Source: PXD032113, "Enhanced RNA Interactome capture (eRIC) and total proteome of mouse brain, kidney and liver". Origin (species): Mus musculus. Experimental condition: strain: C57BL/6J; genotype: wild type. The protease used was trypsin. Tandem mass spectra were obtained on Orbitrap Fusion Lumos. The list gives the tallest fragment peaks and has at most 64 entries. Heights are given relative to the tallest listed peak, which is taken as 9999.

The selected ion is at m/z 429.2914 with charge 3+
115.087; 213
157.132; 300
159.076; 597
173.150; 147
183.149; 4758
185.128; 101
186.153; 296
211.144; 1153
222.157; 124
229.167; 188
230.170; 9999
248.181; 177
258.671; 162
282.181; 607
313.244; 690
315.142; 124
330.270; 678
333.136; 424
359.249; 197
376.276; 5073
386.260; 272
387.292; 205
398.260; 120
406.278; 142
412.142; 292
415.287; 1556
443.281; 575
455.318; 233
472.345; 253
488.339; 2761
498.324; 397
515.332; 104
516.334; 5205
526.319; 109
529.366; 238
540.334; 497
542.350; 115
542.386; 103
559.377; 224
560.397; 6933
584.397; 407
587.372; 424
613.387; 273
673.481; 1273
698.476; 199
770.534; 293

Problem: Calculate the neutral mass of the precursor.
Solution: Evaluating 3 × (m/z − 1.00728) gives 1284.852 Da.

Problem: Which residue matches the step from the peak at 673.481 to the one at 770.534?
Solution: The difference is 97.053, which corresponds to proline (P), residue mass 97.053.

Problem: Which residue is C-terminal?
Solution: Lysine, written K.

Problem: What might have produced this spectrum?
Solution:
1. TGK(+229.16)PIAIK(+229.16) (0.98)

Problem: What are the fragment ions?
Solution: 376.276 y1; 560.397 y3; 673.481 y4; 770.534 y5; 159.076 b2; 516.334 b3; 258.671 b3++; 613.387 b4; 359.249 y1-NH3; 542.386 y3-H2O; 584.397 y7-NH3++; 498.324 b3-H2O; 488.339 a3; 157.132 internal IA-CO; 183.149 internal PI-CO; 185.128 internal IA; 211.144 internal PI; 282.181 internal PIA; 387.292 internal GK(+229.16)-CO; 415.287 internal GK(+229.16); 455.318 internal K(+229.16)P; 230.170 cleaved tag